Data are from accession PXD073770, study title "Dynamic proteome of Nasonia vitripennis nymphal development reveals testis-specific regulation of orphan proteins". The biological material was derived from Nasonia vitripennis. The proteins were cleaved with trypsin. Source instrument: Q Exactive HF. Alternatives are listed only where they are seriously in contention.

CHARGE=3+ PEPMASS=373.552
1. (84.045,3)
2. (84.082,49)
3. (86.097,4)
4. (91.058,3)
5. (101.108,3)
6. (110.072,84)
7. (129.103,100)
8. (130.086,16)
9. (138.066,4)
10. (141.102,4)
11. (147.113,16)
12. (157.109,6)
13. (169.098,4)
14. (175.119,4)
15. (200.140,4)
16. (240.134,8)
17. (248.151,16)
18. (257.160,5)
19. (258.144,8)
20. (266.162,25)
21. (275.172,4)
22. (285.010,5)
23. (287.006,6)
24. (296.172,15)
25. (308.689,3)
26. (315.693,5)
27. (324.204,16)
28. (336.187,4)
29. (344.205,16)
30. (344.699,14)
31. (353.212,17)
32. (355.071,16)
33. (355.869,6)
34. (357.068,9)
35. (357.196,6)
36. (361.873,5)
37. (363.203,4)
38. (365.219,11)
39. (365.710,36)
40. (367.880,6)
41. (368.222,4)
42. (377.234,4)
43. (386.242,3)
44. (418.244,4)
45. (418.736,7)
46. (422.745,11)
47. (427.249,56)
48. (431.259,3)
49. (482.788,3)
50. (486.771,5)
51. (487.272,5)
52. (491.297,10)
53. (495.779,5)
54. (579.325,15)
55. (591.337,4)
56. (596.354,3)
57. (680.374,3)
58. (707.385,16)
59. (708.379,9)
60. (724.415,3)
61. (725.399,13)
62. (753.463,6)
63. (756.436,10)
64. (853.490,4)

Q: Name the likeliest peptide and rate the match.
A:
1. HKPPRVEQK (confidence 0.99)

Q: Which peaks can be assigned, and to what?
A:
- 84.045: imm. E-H2O
- 84.082: imm. K-NH3
- 101.108: imm. K
- 110.072: imm. H
- 129.103: y1-H2O
- 130.086: y1-NH3
- 147.113: y1
- 248.151: b2-H2O
- 257.160: y2-H2O
- 258.144: y2-NH3
- 266.162: b2
- 275.172: y2
- 308.689: b5++
- 367.880: parent-NH3+++
- 418.244: y7-H2O++
- 418.736: y7-NH3++
- 422.745: b7++
- 427.249: y7++
- 482.788: y8-NH3++
- 486.771: b8++
- 487.272: b8++ isotope
- 491.297: y8++
- 579.325: PPRVE internal
- 707.385: PPRVEQ internal
- 756.436: y6
- 853.490: y7

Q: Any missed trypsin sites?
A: Yes; the enzyme missed 1, after R5.

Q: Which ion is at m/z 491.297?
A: The peak at m/z 491.297 is the ion y8++, which here means the last 8 residues (KPPRVEQK), charge 2+.

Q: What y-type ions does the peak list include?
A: y1, y2, y6, y7 and y8.

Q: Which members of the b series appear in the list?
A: b2, b5, b7 and b8.